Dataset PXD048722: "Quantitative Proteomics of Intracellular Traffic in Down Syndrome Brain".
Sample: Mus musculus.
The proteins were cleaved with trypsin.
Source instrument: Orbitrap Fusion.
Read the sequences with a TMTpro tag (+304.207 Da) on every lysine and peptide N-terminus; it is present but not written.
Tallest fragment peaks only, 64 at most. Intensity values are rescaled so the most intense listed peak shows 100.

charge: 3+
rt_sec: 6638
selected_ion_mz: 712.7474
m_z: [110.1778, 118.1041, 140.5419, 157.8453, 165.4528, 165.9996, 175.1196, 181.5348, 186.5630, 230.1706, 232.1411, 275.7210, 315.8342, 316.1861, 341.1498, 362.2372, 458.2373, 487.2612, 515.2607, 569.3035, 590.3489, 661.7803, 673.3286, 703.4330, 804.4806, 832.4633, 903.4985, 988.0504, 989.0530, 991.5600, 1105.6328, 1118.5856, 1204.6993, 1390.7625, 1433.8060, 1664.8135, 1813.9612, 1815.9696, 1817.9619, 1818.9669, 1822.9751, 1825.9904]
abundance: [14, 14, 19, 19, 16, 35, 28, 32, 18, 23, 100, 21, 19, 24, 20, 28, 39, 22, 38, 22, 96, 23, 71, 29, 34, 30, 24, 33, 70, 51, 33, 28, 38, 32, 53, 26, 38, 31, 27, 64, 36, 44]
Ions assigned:
| m/z | ion |
|---|---|
| 175.1196 | y_1 |
| 232.1411 | y_2 |
| 458.2373 | y_4 |
| 515.2607 | y_5 |
| 673.3286 | y_7 |
| 1105.6328 | y_8 |
| 1204.6993 | y_9 |
| 1433.8060 | y_11 |
| 362.2372 | b_1 |
| 590.3489 | b_3 |
| 703.4330 | b_4 |
| 804.4806 | b_5 |
ID: GIDLTQVKGTGPEGR, probability 0.99
PTMs: only the fixed ones | Error: +0.4 ppm | Matched intensity: 40% | Cleavages seen: 11 of 14 | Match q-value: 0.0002 | Source protein: Dihydrolipoyllysine-residue acetyltransferase component of pyruvate dehydrogenase complex, mitochondrial (Dlat, Q8BMF4) | Species: Mus musculus | Neutral mass: 2135.220 Da | Stretches of unproven order: I2-D3, G9-T10, P12-E13